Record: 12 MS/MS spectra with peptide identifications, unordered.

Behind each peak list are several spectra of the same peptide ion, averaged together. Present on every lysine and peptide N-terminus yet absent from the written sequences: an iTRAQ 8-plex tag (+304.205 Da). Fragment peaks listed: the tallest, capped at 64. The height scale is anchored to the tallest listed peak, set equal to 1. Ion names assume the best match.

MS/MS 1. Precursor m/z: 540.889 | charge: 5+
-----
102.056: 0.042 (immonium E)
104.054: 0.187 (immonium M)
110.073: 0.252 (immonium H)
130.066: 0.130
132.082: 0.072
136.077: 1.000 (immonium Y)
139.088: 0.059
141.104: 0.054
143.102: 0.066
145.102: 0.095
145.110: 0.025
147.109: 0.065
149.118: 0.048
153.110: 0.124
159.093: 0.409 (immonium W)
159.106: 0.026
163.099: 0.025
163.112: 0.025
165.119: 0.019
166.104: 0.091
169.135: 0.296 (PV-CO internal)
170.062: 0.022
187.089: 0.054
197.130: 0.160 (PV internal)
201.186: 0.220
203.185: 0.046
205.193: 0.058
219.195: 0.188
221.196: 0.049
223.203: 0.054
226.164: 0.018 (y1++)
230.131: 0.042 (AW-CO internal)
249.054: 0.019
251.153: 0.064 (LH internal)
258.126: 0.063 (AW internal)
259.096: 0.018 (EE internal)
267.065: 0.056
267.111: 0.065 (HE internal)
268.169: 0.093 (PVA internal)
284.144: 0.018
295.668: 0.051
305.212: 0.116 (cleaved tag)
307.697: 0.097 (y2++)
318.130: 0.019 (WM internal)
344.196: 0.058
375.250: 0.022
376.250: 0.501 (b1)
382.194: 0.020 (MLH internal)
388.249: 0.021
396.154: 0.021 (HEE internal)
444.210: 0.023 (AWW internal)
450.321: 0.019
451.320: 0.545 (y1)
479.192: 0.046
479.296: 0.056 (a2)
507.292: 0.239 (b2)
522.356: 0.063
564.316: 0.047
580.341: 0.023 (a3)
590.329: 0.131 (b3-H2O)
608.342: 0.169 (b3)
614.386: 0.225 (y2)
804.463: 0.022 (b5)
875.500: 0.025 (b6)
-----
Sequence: AMTPVAWWMLHEETVYK
Chance of being right: 0.90

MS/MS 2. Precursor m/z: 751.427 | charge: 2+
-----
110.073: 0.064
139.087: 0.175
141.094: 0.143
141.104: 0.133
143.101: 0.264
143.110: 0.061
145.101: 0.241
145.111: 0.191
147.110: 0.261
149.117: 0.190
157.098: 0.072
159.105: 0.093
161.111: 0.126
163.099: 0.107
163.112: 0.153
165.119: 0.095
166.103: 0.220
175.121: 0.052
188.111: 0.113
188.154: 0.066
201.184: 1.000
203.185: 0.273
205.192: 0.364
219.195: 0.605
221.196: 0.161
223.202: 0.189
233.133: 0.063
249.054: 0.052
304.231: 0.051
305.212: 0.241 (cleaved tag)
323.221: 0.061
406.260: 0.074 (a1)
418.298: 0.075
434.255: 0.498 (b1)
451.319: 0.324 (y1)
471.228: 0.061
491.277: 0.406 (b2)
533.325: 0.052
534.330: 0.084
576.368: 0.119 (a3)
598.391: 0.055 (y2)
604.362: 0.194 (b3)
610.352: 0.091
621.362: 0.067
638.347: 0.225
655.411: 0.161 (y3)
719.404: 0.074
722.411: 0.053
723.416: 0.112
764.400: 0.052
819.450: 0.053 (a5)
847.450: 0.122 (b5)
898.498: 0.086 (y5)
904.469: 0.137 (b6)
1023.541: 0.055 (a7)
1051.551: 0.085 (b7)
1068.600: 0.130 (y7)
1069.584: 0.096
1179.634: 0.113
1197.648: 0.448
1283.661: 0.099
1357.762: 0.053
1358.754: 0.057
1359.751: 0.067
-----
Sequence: EGLNEGFK
Chance of being right: 0.99

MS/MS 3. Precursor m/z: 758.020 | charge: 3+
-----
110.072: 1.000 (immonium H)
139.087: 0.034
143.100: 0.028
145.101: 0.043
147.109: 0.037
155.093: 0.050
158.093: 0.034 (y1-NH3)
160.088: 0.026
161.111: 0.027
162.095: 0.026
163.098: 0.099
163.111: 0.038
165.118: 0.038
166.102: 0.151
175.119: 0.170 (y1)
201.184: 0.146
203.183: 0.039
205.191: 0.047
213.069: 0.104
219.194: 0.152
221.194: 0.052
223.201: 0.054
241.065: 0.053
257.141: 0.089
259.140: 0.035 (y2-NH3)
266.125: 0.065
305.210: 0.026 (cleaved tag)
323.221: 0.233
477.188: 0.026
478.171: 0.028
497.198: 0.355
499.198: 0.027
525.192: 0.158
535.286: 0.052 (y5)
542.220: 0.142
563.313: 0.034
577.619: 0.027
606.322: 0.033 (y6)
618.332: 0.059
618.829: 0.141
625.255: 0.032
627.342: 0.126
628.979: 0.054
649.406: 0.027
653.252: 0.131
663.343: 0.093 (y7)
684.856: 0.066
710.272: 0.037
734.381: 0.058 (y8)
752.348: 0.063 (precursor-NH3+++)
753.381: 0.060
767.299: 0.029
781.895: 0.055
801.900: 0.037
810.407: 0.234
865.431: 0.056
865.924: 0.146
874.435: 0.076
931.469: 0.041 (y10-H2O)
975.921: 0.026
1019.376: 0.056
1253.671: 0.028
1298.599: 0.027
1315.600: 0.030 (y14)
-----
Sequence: C(+39.99)PFHQGGHDQSAGAGTTTR
Chance of being right: 0.90

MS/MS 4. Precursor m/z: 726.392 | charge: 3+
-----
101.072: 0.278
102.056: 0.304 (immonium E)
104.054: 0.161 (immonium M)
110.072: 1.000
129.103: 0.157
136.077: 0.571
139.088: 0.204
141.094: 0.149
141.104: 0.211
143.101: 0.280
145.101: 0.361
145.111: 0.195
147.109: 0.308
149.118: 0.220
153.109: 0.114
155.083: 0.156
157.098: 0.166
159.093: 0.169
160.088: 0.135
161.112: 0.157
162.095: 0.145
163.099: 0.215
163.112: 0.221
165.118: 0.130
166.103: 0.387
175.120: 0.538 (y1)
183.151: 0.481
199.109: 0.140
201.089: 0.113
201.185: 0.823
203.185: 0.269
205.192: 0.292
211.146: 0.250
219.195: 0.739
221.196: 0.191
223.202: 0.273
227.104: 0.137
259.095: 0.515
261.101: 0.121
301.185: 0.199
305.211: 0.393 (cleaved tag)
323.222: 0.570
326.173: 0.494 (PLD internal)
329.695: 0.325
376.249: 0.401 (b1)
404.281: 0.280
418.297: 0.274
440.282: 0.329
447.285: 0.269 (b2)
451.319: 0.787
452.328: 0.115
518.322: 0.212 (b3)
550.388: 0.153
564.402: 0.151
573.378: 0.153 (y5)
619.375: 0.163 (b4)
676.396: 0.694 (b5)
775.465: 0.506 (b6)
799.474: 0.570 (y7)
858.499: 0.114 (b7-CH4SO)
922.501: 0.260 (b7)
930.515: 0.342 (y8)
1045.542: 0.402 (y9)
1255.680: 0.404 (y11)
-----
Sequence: AAATGVM(+15.99)PLDMPESVLVR
Chance of being right: 0.99

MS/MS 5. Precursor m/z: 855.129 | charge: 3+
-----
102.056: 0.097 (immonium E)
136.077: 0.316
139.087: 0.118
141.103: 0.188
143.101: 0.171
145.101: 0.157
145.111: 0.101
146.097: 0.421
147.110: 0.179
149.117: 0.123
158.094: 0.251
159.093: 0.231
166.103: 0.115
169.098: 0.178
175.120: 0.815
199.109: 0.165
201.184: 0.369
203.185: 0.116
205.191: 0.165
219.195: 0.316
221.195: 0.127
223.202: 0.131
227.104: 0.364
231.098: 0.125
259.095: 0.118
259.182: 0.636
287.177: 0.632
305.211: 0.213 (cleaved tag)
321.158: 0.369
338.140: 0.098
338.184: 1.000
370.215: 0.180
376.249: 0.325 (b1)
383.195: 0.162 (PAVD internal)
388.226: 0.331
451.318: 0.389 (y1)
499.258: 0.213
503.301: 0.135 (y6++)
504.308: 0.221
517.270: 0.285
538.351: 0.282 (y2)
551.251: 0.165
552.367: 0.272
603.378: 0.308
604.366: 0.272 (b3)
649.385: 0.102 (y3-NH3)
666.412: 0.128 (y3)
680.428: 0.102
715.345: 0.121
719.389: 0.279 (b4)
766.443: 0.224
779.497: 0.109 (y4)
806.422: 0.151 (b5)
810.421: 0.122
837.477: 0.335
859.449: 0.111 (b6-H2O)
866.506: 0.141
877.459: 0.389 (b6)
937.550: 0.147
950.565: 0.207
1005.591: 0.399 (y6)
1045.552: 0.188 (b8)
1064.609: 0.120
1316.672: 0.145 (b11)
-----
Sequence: ALDN(+0.98)SAPAVDGIEPELQSK
Chance of being right: 0.99

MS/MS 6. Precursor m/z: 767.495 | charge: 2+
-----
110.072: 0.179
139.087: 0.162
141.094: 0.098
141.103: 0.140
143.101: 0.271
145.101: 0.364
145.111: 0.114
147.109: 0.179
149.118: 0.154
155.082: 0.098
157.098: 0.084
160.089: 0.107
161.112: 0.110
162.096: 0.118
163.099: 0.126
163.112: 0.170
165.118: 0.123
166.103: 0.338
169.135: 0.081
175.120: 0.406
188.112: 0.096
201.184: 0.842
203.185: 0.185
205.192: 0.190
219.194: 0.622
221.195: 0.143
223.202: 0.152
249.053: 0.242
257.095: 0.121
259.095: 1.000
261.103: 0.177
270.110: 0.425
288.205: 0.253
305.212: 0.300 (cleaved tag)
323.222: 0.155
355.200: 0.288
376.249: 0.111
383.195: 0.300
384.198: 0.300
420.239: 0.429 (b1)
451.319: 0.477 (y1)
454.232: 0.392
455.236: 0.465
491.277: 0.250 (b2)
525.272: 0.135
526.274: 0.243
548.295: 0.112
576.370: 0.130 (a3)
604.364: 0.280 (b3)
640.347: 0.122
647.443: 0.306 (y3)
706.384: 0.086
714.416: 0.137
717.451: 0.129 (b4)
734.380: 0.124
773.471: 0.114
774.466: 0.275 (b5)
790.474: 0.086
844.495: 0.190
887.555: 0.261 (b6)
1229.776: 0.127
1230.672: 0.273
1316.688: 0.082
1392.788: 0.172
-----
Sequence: DALLGLPVK
Chance of being right: 0.99

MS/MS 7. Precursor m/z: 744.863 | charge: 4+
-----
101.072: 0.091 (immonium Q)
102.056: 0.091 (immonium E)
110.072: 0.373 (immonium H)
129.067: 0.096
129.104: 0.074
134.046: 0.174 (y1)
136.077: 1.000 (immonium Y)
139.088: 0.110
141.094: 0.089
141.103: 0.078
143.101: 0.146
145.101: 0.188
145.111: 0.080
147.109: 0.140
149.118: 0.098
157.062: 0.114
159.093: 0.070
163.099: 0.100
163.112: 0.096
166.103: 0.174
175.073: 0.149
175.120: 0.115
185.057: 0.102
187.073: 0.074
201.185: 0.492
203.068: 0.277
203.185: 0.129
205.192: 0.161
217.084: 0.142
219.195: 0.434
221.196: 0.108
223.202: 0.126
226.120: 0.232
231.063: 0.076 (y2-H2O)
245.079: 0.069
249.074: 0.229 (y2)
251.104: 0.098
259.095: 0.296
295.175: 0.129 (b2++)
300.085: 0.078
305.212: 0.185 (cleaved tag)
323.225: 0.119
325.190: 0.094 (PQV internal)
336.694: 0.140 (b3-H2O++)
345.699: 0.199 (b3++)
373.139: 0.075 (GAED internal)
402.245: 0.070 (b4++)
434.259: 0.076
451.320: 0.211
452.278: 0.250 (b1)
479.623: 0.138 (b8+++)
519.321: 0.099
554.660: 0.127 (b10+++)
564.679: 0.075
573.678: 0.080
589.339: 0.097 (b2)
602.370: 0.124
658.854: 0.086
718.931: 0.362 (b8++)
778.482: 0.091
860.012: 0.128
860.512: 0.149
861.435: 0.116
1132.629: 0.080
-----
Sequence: FHTLSGGKPQVEGAEDYTDSDD
Chance of being right: 0.90

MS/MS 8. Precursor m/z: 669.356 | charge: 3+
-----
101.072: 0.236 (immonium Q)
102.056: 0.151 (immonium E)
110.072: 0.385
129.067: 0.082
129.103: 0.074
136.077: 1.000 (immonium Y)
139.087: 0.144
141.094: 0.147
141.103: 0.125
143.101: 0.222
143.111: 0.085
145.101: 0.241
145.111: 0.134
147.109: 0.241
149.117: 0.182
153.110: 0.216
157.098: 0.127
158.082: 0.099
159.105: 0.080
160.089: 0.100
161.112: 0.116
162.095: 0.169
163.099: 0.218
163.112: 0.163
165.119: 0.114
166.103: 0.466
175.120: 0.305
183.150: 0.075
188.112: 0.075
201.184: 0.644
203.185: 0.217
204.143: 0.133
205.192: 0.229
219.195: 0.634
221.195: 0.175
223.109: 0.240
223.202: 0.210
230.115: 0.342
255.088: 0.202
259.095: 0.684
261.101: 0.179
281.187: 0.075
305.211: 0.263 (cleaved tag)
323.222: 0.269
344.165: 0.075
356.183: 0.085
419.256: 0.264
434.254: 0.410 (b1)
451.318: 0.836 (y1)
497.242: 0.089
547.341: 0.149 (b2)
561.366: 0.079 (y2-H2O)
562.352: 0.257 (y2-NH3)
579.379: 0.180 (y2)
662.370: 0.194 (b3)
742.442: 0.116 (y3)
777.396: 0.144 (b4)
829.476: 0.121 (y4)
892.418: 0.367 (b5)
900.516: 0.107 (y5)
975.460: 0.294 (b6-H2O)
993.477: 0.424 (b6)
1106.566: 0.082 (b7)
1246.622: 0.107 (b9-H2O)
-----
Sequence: ELDDDTLASYQK
Chance of being right: 0.99

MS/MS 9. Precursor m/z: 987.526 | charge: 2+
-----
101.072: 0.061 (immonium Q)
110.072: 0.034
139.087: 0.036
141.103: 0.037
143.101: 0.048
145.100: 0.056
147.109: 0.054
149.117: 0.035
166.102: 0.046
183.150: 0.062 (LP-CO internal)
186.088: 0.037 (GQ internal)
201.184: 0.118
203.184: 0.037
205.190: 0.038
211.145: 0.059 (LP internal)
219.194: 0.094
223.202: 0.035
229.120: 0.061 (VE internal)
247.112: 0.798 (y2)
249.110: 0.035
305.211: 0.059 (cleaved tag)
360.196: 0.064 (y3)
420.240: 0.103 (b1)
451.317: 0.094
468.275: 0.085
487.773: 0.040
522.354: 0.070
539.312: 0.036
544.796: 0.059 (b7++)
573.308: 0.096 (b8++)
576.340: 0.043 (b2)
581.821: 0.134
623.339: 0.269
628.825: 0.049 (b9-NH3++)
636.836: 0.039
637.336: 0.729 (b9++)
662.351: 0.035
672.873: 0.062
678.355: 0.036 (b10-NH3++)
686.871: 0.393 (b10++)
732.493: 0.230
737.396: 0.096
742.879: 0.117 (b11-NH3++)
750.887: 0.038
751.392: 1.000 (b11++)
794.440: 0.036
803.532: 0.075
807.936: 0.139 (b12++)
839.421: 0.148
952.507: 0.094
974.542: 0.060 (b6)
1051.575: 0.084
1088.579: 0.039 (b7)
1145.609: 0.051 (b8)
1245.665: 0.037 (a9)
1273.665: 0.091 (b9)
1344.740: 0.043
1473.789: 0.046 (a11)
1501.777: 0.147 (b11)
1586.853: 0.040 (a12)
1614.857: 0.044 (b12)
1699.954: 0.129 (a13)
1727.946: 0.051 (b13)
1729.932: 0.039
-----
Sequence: DRPMAVNGQVEILPM
Chance of being right: 0.99

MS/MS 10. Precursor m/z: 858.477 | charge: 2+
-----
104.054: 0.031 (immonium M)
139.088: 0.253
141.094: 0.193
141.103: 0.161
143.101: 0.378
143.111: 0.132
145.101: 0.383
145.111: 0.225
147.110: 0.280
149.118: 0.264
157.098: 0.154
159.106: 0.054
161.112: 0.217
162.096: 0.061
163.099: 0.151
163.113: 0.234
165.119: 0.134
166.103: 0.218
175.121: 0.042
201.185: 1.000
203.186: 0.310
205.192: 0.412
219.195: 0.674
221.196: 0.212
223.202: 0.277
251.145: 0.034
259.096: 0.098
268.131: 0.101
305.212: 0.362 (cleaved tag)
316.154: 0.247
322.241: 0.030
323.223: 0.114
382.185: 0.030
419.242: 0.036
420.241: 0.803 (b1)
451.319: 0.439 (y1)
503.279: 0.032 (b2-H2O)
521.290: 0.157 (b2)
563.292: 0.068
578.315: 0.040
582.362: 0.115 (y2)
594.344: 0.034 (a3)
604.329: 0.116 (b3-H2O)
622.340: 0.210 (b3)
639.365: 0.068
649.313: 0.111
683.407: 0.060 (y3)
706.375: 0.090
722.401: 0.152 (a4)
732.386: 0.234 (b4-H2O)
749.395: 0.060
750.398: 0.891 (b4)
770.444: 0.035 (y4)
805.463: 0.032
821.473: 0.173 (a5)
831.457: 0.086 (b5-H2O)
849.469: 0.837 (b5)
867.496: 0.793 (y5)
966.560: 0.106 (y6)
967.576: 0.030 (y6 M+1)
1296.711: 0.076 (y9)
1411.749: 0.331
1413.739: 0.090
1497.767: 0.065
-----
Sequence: DTTQVPSTMK
Chance of being right: 0.99

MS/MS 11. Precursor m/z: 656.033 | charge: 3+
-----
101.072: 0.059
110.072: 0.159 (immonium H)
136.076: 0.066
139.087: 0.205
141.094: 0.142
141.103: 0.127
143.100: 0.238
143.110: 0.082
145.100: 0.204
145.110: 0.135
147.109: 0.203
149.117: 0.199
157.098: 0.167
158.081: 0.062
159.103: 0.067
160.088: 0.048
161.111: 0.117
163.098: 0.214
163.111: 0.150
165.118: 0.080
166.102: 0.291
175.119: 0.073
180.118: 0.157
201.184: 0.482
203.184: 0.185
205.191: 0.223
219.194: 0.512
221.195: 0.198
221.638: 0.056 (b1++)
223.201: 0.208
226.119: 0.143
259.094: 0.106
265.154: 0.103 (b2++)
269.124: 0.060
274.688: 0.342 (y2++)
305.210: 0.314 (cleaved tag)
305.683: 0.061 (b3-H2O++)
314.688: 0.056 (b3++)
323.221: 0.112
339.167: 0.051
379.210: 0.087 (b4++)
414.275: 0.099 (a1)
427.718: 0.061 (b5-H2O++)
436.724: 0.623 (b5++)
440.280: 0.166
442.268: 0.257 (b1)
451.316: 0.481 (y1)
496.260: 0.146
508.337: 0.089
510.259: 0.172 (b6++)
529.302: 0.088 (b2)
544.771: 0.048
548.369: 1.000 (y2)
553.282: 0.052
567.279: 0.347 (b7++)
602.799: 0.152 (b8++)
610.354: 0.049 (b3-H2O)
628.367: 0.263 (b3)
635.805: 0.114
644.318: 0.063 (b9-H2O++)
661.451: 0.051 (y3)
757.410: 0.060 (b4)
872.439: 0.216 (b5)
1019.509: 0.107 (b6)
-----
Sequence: HSVEDFNATLPK
Chance of being right: 0.99

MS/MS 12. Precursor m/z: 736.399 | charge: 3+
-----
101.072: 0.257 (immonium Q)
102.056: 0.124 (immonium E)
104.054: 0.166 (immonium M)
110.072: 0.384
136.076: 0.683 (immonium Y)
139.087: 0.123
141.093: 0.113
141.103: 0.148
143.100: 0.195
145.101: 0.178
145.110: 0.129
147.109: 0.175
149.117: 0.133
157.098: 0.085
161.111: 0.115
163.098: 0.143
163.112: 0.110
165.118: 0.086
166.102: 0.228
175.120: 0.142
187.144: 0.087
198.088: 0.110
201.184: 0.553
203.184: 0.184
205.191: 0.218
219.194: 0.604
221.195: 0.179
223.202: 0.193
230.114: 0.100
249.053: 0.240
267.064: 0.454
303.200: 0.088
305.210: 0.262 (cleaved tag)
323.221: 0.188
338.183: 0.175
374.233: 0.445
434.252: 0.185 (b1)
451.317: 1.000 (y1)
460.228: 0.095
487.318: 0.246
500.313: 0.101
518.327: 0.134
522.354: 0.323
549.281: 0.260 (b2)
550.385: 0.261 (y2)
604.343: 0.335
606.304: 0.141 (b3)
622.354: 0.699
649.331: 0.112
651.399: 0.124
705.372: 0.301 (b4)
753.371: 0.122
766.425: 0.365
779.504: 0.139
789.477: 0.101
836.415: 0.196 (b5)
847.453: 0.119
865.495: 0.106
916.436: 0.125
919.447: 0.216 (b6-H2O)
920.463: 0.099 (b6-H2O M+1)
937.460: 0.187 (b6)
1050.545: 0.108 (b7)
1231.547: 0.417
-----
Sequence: EN(+0.98)GVMTLQSYTQVK
Chance of being right: 0.99

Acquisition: The material is from Escherichia coli. Fragmentation was carried out by HCD.